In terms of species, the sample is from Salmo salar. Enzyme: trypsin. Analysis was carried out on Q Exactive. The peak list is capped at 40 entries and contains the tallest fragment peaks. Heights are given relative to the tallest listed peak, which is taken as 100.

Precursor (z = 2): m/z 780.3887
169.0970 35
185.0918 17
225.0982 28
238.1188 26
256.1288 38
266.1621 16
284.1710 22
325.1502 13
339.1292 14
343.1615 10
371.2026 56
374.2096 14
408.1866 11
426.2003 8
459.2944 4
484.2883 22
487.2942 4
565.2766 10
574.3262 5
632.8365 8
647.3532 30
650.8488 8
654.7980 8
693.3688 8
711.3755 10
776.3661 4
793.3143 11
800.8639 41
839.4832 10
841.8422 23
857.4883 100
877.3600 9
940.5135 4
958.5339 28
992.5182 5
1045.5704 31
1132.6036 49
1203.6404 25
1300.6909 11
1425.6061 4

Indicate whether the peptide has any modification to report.
Negative.

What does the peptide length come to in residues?
Its length is 15 residues.

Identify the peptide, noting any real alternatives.
* GDSPASSTPIYISHK: highly likely, 95%

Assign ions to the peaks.
169.0970: int. PA
185.0918: int. SP
225.0982: int. SH
238.1188: int. SPA-18
256.1288: int. SPA
266.1621: y2-18
284.1710: y2
339.1292: b4-18
343.1615: int. SPAS
371.2026: y3
374.2096: int. PIY
484.2883: y4
487.2942: int. PIYI
574.3262: int. PIYIS
647.3532: y5
650.8488: y12(2+)
839.4832: y7-18
857.4883: y7
958.5339: y8
1045.5704: y9
1132.6036: y10
1203.6404: y11
1300.6909: y12

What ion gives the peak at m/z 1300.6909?
Peak at m/z 1300.6909, assigned y12: the last 12 residues (PASSTPIYISHK), charge 1+.

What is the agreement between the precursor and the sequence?
We calculate m/z 780.3886, so the error is +0.1 ppm.

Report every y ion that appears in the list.
y2, y3, y4, y5, y7, y8, y9, y10, y11 and y12.